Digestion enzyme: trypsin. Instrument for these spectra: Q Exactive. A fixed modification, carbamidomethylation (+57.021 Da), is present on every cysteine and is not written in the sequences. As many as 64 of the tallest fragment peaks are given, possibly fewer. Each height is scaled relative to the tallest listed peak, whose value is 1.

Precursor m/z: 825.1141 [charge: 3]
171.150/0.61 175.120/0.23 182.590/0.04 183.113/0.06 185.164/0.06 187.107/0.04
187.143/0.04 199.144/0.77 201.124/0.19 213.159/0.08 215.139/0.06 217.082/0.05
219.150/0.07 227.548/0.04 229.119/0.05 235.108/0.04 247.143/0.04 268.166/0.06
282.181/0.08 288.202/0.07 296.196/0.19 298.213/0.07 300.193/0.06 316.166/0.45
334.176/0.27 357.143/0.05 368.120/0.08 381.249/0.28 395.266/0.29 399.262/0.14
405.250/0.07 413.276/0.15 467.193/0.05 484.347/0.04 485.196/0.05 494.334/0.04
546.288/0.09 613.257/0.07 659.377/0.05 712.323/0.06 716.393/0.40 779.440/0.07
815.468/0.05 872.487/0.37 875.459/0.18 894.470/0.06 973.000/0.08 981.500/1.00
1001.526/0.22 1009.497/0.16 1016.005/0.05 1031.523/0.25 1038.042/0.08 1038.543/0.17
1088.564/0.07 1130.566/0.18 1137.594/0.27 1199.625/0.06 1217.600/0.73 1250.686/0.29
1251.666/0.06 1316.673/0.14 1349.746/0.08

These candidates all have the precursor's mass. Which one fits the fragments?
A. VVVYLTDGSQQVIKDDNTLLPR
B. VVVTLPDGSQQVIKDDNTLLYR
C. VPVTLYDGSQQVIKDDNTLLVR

B, i.e. VVVTLPDGSQQVIKDDNTLLYR. The counts of b and y ions that match are 5 for A, 14 for B and 2 for C.

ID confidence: 0.99
Fragment annotation:
y17++	981.500
b2+	199.144
a2+	171.150
y10+	1250.686
b4-H2O+	381.249
y9+	1137.594
y1+	175.120
int VT	201.124
y15++	875.459
y18++ 13C	1038.543
y8+	1009.497
int VVTL	413.276
b4+	399.262
y18++	1038.042
y11+	1349.746
int VI	213.159
y17-NH3++	973.000
int VVT-H2O	282.181
y19++	1088.564
y6+	779.440
b3+	298.213
int PDGSQQ	613.257
int VI-CO	185.164
int VT-H2O	183.113
int VVT	300.193
y7+	894.470
int TL	215.139
int PDGSQ	485.196
int PDGS	357.143
b5-H2O+	494.334
int TL-CO	187.143